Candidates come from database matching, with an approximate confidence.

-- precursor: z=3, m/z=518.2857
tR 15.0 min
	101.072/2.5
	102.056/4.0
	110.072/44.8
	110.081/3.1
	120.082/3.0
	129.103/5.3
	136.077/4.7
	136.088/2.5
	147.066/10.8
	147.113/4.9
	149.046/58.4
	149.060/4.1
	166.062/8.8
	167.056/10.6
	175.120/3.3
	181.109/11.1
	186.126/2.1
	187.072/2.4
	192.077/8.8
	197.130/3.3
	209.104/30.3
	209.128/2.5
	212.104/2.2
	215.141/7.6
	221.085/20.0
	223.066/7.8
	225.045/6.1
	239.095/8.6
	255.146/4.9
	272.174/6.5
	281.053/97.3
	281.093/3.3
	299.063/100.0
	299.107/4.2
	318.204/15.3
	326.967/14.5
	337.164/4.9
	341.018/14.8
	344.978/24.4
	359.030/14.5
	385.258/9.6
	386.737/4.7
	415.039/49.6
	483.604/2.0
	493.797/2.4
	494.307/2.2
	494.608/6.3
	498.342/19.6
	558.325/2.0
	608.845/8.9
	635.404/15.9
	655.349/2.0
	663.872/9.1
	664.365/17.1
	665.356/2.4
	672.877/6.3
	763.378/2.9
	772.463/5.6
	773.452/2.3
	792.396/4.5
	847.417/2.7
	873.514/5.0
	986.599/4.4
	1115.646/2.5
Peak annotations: 101.072: immonium Q; 102.056: immonium E; 110.072: immonium H; 175.120: y1+; 181.109: a2+; 209.104: b2+; 255.146: y2-NH3+; 272.174: y2+; 318.204: y5++; 337.164: b3+; 385.258: y3+; 386.737: y6++; 493.797: y8++; 494.608: y12+++; 498.342: y4+; 558.325: y9++; 608.845: y10++; 635.404: y5+; 663.872: y11-H2O++; 664.365: y11-NH3++; 672.877: y11++; 763.378: b7-H2O+; 772.463: y6+; 873.514: y7+; 986.599: y8+; 1115.646: y9+
Candidate: AHQTELTHHLLPR, 0.99
PTMs: none
Formula: C68H109N23O19
Calculated monoisotopic mass: 1551.8270 Da
Mass error: +5.3 ppm
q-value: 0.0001
From protein: Cytochrome b-c1 complex subunit 7, mitochondrial (QCR7, P00128)
Location: 78-90
Protein's organism: Saccharomyces cerevisiae
Residues the ladder does not order: none

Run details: The sample was obtained from Saccharomyces cerevisiae. Recorded for this sample: material: mitochondria; genotype: wild type; method: Orbitrap Exploris 480, DDA positive mode. The protease here was trypsin. Fragmentation = HCD.